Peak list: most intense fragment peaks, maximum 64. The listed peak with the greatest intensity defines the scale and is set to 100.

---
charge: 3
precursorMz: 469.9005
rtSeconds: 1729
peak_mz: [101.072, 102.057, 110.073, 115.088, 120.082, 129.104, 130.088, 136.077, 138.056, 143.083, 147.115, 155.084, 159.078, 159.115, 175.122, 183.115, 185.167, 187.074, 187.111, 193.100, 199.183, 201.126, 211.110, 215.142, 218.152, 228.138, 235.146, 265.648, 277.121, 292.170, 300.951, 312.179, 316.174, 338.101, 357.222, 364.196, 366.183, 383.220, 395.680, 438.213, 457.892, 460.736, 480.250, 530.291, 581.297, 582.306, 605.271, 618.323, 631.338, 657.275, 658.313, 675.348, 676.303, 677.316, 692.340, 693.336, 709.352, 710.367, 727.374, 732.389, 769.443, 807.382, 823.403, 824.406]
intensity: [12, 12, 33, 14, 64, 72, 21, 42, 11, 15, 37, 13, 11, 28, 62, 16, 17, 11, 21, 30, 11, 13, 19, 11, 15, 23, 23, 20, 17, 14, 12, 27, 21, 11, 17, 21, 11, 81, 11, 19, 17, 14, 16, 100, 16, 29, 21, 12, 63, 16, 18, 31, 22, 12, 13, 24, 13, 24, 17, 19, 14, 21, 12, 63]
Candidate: M[Oxidation]KDVDATTFAHR
Match confidence: high
PTMs: oxidation on M1
Monoisotopic mass: 1406.6612 Da
Precursor mass error: +13.1 ppm
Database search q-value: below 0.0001
Peaks accounted for: {"110.07": "immonium H", "120.08": "immonium F", "175.12": "y1", "265.65": "y4²⁺", "312.18": "y2", "316.17": "y5²⁺", "383.22": "y3", "530.29": "y4", "605.27": "b5", "631.34": "y5", "676.30": "b6", "732.39": "y6"}

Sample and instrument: Sample details: material: bacterial cells; medium: meat simulation medium; time: exponential growth phase. Proteins were cut into peptides with trypsin. Run on Q Exactive HF-X, fragmented with HCD.